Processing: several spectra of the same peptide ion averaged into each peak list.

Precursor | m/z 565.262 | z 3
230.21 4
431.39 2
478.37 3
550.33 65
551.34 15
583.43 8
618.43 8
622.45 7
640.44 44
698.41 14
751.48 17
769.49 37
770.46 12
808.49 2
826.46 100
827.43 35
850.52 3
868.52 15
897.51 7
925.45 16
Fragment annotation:
583.43	y5
640.44	y6
868.52	y8
550.33	b4
826.46	b6
925.45	b7
230.21	y2-18
622.45	y6-18
751.48	y7-18
850.52	y8-18
808.49	b6-18
897.51	a7
769.49	y7 or y13(2+)
551.34	b4 13C
827.43	b6 13C
Candidate sequences:
1. RYDDFEVEGTSFTK	0.90
PTMs: none | Formula: C75H108N18O27 | Order not shown by the fragments: R1-D4, F5-E6, T10-K14

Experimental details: Material from Zea mays was analysed. Fragmentation mode: HCD. Fragments were measured at unit resolution, so match them within 0.5 m/z.